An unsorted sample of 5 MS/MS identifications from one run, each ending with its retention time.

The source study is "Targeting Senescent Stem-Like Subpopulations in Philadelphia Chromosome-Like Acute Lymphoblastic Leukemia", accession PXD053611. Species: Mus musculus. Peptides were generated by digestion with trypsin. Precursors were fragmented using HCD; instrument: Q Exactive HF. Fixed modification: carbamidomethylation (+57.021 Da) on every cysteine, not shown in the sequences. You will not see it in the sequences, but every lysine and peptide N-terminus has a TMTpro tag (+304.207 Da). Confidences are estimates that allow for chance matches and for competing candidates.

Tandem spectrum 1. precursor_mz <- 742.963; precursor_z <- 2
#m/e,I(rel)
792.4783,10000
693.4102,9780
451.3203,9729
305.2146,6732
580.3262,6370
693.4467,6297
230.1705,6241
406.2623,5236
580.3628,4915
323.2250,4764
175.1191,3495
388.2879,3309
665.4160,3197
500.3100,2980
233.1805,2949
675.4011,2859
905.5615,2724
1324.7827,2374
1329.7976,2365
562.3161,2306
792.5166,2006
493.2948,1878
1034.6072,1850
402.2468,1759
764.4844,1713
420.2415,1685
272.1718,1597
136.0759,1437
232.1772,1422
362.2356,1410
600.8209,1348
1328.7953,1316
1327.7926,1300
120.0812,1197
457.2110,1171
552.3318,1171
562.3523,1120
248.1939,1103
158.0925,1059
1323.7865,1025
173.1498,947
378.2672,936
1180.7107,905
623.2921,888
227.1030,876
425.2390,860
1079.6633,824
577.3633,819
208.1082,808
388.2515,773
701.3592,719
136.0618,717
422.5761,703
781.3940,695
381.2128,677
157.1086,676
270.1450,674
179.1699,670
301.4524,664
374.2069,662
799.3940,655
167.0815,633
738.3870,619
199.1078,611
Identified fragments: y1 +K = 451.3203 | y2 +E = 580.3628 | y3 +L = 693.4467 | y4 +V = 792.5166 | y7 +SSL = 1079.6633 | b1 +T = 406.2623 | b2 +S = 493.2948 | b3 +S = 580.3262 | b4 +L = 693.4102 | b5 +V = 792.4783 | b6 +L = 905.5615 | b7 +E = 1034.6072 | y2-H2O = 562.3523 | y4-NH3++ = 388.2515 | b3-H2O = 562.3161 | b4-H2O = 675.4011 | a1 = 378.2672 | a3 = 552.3318 | a4 = 665.4160 | a5 = 764.4844 | tag ion = 305.2146
Best match: TSSLVLEK [very strong]
Recorded at 71.1 min

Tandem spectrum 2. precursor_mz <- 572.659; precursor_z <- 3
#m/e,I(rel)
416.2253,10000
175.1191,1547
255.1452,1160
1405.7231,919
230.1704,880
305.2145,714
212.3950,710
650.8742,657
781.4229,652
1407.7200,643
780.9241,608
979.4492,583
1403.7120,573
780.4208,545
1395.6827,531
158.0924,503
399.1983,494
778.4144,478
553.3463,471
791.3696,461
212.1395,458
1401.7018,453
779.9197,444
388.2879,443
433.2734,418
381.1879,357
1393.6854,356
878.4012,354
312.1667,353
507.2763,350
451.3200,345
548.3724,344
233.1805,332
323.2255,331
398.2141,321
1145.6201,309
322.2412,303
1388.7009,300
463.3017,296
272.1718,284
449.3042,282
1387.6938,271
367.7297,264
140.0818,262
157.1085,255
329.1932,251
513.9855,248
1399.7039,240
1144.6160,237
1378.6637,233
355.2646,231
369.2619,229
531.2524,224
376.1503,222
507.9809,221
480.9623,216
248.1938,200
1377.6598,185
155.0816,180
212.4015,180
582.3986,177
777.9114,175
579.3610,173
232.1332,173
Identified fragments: y1 +R = 175.1191 | y2 +P = 272.1718 | y3 +G = 329.1932 | y4 +S = 416.2253 | y5 +D = 531.2524 | y7 +PY = 791.3696 | y8 +S = 878.4012 | y9 +T = 979.4492 | b1++ +K = 369.2619 | b3++ +TS = 463.3017 | b6++ +PYD = 650.8742 | y1-H2O = 157.1085 | y1-NH3 = 158.0924 | y2-NH3 = 255.1452 | y3-NH3 = 312.1667 | y4-H2O = 398.2141 | y4-NH3 = 399.1983 | int(GP) = 155.0816 | int(PYD) = 376.1503 | tag ion = 305.2145
Best match: KTSPYDSGPR [very strong]
Recorded at 37.1 min

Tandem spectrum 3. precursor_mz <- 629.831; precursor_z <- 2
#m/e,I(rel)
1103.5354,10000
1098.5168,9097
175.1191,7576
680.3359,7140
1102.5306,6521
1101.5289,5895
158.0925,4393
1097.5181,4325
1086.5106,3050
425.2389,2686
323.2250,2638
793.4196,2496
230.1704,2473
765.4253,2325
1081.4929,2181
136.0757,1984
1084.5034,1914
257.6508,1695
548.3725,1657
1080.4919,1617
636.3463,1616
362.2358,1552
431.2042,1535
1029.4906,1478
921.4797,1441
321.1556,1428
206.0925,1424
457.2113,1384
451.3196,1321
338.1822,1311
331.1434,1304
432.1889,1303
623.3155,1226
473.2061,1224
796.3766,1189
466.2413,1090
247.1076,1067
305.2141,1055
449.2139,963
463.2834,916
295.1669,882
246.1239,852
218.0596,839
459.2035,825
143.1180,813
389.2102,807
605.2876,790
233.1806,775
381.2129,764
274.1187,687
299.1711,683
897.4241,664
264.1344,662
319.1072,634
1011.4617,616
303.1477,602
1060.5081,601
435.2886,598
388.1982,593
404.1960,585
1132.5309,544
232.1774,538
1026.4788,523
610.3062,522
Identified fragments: y1 +R = 175.1191 | y2 +Y = 338.1822 | y3 +Q = 466.2413 | y5 +GI = 636.3463 | y6 +C = 796.3766 | y7 +T = 897.4241 | y7++ = 449.2139 | b1 +G = 362.2358 | b2 +T = 463.2834 | b3 +C = 623.3155 | b4 +G = 680.3359 | b5 +I = 793.4196 | b6 +Q = 921.4797 | y1-NH3 = 158.0925 | y2-NH3 = 321.1556 | a2 = 435.2886 | a5 = 765.4253 | int(GIQ) = 299.1711 | int(TCG) = 319.1072 | int(CGI) = 331.1434 | int(TCGI) = 432.1889 | int(CGIQ) = 459.2035 | immonium Y = 136.0757 | tag ion = 305.2141
Best match: GTCGIQYR [very strong]
Recorded at 26.2 min

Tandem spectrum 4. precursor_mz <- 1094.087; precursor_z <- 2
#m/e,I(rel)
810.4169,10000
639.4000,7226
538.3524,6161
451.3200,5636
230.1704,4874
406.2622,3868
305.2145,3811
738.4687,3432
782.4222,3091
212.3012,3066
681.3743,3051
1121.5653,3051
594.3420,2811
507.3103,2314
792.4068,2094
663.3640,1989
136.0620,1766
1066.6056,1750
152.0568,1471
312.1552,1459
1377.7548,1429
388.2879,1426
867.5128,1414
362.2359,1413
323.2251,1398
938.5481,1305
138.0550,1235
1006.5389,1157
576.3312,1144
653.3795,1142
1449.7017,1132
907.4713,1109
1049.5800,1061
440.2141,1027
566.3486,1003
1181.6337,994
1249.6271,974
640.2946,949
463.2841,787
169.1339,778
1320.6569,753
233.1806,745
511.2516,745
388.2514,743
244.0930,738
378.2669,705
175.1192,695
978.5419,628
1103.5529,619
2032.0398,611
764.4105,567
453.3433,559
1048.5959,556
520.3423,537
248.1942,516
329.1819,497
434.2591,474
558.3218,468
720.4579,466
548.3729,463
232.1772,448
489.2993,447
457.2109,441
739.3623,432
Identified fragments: y1 +K = 451.3200 | y2 +S = 538.3524 | y3 +T = 639.4000 | y4 +V = 738.4687 | y5 +E = 867.5128 | y6 +A = 938.5481 | y7 +Q = 1066.6056 | y8 +D = 1181.6337 | y10 +PV = 1377.7548 | b1 +T = 406.2622 | b2 +T = 507.3103 | b3 +S = 594.3420 | b4 +S = 681.3743 | b5 +E = 810.4169 | b6 +P = 907.4713 | b7 +V = 1006.5389 | b8 +D = 1121.5653 | b9 +Q = 1249.6271 | b10 +A = 1320.6569 | b11 +E = 1449.7017 | y2-H2O = 520.3423 | y4-H2O = 720.4579 | y7-H2O = 1048.5959 | y7-NH3 = 1049.5800 | b2-H2O = 489.2993 | b3-H2O = 576.3312 | b4-H2O = 663.3640 | b5-H2O = 792.4068 | b8-H2O = 1103.5529 | a1 = 378.2669 | a3 = 566.3486 | a4 = 653.3795 | a5 = 782.4222 | a7 = 978.5419 | int(DQ) = 244.0930 | int(PVD) = 312.1552 | int(PVDQ) = 440.2141 | int(PVDQA) = 511.2516 | int(PVDQAE) = 640.2946 | tag ion = 305.2145
Best match: TTSSEPVDQAEVTSK [very strong]
Recorded at 43.9 min

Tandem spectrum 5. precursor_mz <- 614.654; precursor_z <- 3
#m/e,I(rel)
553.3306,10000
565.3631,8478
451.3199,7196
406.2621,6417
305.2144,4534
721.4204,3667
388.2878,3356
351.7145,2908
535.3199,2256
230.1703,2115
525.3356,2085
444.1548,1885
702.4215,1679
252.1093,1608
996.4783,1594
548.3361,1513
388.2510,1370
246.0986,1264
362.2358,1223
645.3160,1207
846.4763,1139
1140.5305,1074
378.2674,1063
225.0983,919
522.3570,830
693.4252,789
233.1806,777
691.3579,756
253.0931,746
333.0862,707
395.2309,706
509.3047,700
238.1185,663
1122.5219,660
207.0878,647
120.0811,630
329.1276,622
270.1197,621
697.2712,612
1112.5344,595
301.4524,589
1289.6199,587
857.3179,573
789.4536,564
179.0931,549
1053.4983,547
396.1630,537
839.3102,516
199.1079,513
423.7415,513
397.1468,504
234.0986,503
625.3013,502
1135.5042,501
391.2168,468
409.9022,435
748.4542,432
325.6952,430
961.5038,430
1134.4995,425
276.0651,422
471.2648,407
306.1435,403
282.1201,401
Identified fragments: y1 +K = 451.3199 | y2 +N = 565.3631 | y3 +H = 702.4215 | y3++ = 351.7145 | y4 +S = 789.4536 | y4++ = 395.2309 | y5 +G = 846.4763 | y5++ = 423.7415 | y6 +D = 961.5038 | y9 +PAC = 1289.6199 | y9++ = 645.3160 | b1 +T = 406.2621 | b2 +F = 553.3306 | b4 +PA = 721.4204 | b6 +CD = 996.4783 | b7 +G = 1053.4983 | b8 +S = 1140.5305 | y2-NH3 = 548.3361 | b2-H2O = 535.3199 | b8-H2O = 1122.5219 | a1 = 378.2674 | a2 = 525.3356 | a4 = 693.4252 | a8 = 1112.5344 | int(SH-H2O) = 207.0878 | int(SH) = 225.0983 | int(HN) = 252.1093 | int(CD) = 276.0651 | int(GSH) = 282.1201 | int(PAC) = 329.1276 | int(CDG) = 333.0862 | int(GSHN) = 396.1630 | int(DGSH) = 397.1468 | int(PACD) = 444.1548 | immonium F = 120.0811 | tag ion = 305.2144
Best match: TFPACDGSHNK [very strong]
Recorded at 40.2 min